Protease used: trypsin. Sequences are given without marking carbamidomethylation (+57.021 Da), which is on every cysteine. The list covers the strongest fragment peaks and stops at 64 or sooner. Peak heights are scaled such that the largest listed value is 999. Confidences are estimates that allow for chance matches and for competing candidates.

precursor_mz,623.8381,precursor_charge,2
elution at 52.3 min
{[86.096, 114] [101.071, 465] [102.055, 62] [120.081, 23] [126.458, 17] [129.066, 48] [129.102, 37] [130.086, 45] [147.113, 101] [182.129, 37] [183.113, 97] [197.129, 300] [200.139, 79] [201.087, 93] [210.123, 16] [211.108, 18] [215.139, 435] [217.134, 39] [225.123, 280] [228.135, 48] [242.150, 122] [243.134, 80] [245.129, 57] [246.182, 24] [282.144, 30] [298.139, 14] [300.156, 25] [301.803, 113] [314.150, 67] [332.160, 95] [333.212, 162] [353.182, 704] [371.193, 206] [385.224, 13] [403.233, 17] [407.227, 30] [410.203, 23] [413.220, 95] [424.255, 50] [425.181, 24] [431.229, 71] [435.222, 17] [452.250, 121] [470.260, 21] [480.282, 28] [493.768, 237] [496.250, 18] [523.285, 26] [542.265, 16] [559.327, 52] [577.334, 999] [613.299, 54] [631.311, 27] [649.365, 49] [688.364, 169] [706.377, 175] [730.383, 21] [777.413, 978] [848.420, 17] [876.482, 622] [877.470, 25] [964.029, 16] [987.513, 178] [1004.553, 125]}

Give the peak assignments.
86.10 immonium L/I, 101.07 immonium Q, 102.06 a1, 120.08 immonium F, 129.10 y1-H2O, 130.09 y1-NH3, 147.11 y1, 200.14 int. QV-CO, 201.09 int. AE, 215.14 a2, 217.13 int. PF-CO, 225.12 b2-H2O, 228.14 int. QV, 242.15 int. LQ, 243.13 b2, 245.13 int. PF, 246.18 y2, 282.14 int. VAE-H2O, 298.14 int. AEP, 300.16 int. VAE, 314.15 int. PFS-H2O, 332.16 int. PFS, 333.21 y3, 353.18 b3-H2O, 371.19 b3, 431.23 int. PFSV, 452.25 b4-H2O, 470.26 b4, 480.28 y4, 493.77 y9-H2O 2+, 523.29 b5-H2O, 577.33 y5, 688.36 y6-H2O, 706.38 y6, 777.41 y7, 876.48 y8, 987.51 y9-NH3

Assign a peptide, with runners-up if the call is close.
ELQVAEPFSVK, near certain

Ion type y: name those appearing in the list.
y1, y2, y3, y4, y5, y6, y7 and y8.

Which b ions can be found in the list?
b2, b3 and b4.